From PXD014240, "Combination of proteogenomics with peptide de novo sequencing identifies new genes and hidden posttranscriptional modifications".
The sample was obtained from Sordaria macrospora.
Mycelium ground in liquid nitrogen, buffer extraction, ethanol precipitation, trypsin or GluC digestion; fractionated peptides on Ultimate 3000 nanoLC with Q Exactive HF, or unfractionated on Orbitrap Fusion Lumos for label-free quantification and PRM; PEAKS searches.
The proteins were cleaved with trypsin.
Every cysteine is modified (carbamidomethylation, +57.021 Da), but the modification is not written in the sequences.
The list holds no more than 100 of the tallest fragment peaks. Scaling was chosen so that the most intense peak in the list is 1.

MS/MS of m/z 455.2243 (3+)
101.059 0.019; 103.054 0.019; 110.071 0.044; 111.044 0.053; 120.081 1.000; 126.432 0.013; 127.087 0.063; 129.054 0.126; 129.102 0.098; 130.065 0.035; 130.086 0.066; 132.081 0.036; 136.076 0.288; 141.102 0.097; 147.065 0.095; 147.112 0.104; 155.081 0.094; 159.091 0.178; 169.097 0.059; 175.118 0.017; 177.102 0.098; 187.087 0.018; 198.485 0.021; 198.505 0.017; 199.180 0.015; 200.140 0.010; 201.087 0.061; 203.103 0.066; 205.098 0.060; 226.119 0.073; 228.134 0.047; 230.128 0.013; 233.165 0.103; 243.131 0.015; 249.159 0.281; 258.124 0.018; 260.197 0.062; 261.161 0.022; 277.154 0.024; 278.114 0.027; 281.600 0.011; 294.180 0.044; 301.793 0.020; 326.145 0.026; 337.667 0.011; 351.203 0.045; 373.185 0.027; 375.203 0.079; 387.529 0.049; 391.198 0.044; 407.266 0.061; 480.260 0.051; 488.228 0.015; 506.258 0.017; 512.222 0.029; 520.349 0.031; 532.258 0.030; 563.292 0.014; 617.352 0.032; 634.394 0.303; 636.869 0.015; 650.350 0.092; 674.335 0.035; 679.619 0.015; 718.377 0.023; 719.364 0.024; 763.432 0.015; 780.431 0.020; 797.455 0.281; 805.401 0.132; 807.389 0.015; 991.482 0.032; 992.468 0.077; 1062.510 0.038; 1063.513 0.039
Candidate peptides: {"FGPAWSTHWFK": "98%"}
Chemical formula: C69H86N16O14
Monoisotopic mass: 1362.6509 Da
Precursor error: +0.1 ppm
Bonds covered: 8 of 10
Source protein: Alpha-mannosidase (SMACR_00353, A0A8S8ZHH8)
Protein's organism: Sordaria macrospora
Peptide ends: one end was not made by the enzyme
Order not shown by the fragments: F1-G2, T7-H8
Annotated peaks: imm H at 110.071, imm F at 120.081, y1-H2O at 129.102, y1-NH3 at 130.086, y1 at 147.112, imm W at 159.091, a2 at 177.102, b2-H2O at 187.087, b2 at 205.098, int. GPA at 226.119, y2-NH3 at 277.154, y2 at 294.180, int. STH at 326.145, b4 at 373.185, y3 at 480.260, int. WSTH at 512.222, y5 at 718.377, y6 at 805.401, y7 at 991.482, y8 at 1062.510, y8 isotope at 1063.513